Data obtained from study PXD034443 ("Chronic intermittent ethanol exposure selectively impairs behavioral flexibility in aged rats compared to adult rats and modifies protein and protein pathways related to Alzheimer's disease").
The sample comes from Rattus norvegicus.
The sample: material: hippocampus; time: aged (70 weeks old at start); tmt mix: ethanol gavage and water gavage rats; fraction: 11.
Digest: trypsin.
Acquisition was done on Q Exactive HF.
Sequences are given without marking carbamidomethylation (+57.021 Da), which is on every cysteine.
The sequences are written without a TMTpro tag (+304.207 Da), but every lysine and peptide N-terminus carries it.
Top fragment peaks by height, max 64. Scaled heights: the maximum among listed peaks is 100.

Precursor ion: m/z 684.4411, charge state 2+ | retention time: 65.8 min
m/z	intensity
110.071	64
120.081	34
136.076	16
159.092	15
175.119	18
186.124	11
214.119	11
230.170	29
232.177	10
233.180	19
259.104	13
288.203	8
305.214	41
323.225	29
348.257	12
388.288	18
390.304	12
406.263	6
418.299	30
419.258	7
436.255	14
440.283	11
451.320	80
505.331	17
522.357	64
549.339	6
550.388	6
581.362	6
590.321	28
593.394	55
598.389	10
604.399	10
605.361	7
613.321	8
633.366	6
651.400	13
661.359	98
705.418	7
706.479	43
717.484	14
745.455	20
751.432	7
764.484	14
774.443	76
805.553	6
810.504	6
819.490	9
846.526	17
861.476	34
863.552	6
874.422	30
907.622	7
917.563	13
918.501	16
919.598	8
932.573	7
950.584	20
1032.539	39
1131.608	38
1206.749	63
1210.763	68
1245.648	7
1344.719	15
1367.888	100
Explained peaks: 305.214: cleaved tag; 390.304: a1; 418.299: b1; 451.320: y1; 505.331: b2; 522.357: y2; 604.399: b3; 651.400: y3; 717.484: b4; 764.484: y4; 846.526: b5; 863.552: y5; 917.563: b6; 932.573: y6-H2O; 950.584: y6
Likeliest peptide: ISVLEAK (0.99)
Modifications: only the fixed ones; Mass error: -0.3 ppm; Taxon: Rattus norvegicus; Neutral mass: 1366.868 Da; Residues whose order the peaks leave open: none